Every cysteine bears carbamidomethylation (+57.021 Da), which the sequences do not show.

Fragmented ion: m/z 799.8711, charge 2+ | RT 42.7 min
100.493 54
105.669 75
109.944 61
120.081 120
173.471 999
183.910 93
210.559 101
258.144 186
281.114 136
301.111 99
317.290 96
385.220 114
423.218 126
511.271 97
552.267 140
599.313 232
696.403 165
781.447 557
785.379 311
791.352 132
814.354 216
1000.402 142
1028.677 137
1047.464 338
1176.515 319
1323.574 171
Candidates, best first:
1) RLDVDADFDEFEK | 99%
Molecular formula: C70H103N17O26
Theoretical neutral mass: 1597.7260 Da
Intensity explained: 46%
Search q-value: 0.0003
Source protein: ARF GTPase activating protein (glo3, B6K6Q3)
Position in protein: 257-269
Species: Schizosaccharomyces japonicus
Observed mass: 1597.728 Da
Residues whose order the peaks leave open: R1-D3, V4-D5, A6-D7, F8-D9, E12-K13
Assignments: F immonium 120.081, y2-H2O 258.144, b3 385.220, y3 423.218, y4 552.267, b5 599.313, b7 785.379, prec-NH3++ 791.352, y6 814.354, b9 1047.464, b10 1176.515, b11 1323.574

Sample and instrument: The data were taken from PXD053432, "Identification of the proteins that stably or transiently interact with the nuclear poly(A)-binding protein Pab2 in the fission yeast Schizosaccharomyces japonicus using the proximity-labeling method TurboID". The sample is from Schizosaccharomyces japonicus. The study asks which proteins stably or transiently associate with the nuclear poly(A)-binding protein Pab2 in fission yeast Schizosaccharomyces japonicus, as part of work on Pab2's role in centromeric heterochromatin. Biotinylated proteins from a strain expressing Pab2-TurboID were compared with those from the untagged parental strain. Cells lysed in RIPA buffer; biotinylated proteins captured on streptavidin beads, trypsin-digested, desalted on SOLAµ plates; label-free nanoLC-MS/MS (Easy-nLC 1200, 60-min C18 gradient) on Orbitrap Fusion; MaxQuant search. The sample: material: vegetative cells; genotype: Pab2-TurboID fusion; treatment: bait: Pab2-TurboID proximity labeling; extract: streptavidin enrichment of biotinylated proteins. Proteins were subjected to digestion with trypsin. The measurements used Orbitrap Fusion as the mass spectrometer and HCD for fragmentation.